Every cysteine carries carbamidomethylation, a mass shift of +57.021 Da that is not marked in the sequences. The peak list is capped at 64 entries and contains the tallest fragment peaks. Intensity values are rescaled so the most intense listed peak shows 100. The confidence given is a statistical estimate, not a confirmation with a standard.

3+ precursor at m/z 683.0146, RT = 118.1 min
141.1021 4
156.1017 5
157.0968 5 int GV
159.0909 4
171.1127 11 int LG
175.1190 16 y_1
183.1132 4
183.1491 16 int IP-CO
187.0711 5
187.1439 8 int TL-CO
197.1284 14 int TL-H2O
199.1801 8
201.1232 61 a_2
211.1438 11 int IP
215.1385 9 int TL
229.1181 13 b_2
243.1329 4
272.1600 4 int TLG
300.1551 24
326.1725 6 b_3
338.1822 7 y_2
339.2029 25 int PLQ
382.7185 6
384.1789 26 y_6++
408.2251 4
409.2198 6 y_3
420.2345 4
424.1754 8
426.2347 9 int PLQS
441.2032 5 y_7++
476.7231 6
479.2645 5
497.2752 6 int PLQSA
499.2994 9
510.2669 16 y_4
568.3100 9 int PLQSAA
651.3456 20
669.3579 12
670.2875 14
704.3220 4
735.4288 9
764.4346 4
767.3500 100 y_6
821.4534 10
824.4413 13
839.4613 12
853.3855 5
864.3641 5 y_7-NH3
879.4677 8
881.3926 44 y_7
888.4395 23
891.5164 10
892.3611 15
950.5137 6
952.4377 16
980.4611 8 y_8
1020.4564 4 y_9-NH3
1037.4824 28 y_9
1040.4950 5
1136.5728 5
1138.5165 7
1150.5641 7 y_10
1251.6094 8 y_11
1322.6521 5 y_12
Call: DIPLQSAATLGVNPCTAYR [firm, 99%]
Modified residues: only the fixed ones
Molecular formula: C88H143N25O29S
Precursor mass error: +0.8 ppm
Share of listed intensity explained: 62%
Source protein: Enoyl-[acyl-carrier-protein] reductase, mitochondrial (Mecr, Q9DCS3)
Position in protein: 155-173

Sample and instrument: The material is from Mus musculus. Recorded for this sample: genotype: wild type. Cleavage enzyme: trypsin. Peptides were fragmented with HCD and the spectra were recorded on Q Exactive Plus.